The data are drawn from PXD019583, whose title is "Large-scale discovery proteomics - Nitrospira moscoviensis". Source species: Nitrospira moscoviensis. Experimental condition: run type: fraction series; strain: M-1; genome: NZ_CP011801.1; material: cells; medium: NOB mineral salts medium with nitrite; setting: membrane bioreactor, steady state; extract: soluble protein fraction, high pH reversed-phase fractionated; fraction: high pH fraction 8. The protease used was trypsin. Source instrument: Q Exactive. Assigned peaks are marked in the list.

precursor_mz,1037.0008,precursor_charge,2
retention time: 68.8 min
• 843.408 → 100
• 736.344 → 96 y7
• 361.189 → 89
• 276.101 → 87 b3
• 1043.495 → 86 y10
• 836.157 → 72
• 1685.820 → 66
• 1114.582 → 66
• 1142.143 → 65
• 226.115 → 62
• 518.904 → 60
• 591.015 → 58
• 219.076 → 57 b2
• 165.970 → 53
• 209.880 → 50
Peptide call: MSGLGGQGAVTAAHVMAMAANK
Confidence: 60%
Other contenders: other (40%)